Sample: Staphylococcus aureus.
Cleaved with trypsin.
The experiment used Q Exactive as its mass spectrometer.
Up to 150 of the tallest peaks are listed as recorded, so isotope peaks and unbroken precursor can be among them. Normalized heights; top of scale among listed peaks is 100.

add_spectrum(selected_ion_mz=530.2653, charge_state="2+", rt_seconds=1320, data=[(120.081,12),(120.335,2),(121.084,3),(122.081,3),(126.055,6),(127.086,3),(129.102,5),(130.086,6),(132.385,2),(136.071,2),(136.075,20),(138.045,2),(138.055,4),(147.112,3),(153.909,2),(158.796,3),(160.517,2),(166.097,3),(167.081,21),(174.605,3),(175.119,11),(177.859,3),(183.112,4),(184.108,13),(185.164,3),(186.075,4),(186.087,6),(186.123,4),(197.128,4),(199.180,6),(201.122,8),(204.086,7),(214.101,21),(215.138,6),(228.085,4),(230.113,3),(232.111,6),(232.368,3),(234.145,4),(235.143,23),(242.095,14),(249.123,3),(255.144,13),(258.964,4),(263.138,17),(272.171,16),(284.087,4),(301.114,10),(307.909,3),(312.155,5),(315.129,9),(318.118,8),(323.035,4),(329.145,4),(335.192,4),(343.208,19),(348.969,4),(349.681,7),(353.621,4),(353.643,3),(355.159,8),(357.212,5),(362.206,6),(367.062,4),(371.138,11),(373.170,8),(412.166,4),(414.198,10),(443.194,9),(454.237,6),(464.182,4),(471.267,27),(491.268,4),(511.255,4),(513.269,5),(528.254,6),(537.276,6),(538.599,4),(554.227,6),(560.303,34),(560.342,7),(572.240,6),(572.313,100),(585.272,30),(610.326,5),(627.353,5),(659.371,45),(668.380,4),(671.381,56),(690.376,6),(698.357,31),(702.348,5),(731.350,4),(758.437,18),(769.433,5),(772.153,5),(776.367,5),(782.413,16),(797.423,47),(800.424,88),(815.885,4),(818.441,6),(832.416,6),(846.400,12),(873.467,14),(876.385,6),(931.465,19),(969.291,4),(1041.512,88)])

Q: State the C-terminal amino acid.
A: Arginine, R.

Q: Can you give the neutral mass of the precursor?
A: The value is 1058.516 Da, the product of (m/z − 1.00728) and 2.

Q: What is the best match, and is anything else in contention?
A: QMEVTQAPR
Posterior probability: 99%

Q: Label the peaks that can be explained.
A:
175.12  y1
272.17  y2
343.21  y3
471.27  y4
572.31  y5
671.38  y6
800.42  y7
931.47  y8
255.14  y2-NH3
454.24  y4-NH3
782.41  y7-H2O
242.10  b2-H2O
371.14  b3-H2O
572.24  b5-NH3
232.11  a2